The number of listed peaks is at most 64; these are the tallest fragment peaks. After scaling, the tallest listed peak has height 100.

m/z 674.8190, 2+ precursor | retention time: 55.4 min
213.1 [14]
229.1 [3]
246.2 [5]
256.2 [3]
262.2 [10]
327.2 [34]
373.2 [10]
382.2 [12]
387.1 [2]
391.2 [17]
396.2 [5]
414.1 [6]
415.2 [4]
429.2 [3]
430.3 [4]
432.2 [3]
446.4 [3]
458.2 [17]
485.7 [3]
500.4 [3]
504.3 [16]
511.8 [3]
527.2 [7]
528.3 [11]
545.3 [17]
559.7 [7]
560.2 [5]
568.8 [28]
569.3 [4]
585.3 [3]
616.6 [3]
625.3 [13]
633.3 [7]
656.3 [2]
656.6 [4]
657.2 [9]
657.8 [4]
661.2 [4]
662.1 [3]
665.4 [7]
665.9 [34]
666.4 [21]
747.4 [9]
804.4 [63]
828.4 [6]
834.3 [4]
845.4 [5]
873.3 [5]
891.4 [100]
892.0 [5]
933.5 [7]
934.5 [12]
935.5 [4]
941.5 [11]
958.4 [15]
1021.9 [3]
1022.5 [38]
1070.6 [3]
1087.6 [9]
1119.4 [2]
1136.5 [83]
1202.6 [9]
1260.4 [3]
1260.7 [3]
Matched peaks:
262.2	y(2)
391.2	y(3)
504.3	y(4)
633.3	y(5)
747.4	y(6)
804.4	y(7)
891.4	y(8)
446.4	y(8)^2+
1022.5	y(9)
511.8	y(9)^2+
1136.5	y(10)
568.8	y(10)^2+
625.3	y(11)^2+
213.1	b(2)
327.2	b(3)
458.2	b(4)
545.3	b(5)
845.4	b(8)
958.4	b(9)
1087.6	b(10)
1202.6	b(11)
373.2	y(3)-18
873.3	y(8)-18
1119.4	y(10)-17
527.2	b(5)-18
528.3	b(5)-17
585.3	b(6)-17
828.4	b(8)-17
941.5	b(9)-17
1070.6	b(10)-17
430.3	a(4)
665.9	precursor-18^2+
Putative peptide: VLNMSGNEIEDK
Probability correct: 0.99
Competing matches: none in contention
Modified residues: none
Error: -7.8 ppm
Share of listed intensity explained: 79%
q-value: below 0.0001
Source protein: Uncharacterized protein (AB1Y20_004064, A0AB34J6S8)
Species: Prymnesium parvum
Neutral mass: 1347.623 Da

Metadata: The biological source of the sample is Prymnesium parvum. Sample conditions: strain: 12B1; material: lyophilized cell pellet; extract: tryptic peptides (urea/SDS lysate). The peptides come from proteins digested with trypsin. Spectra were recorded on Orbitrap Fusion using CID fragmentation. Fragment tolerance: 0.5 m/z.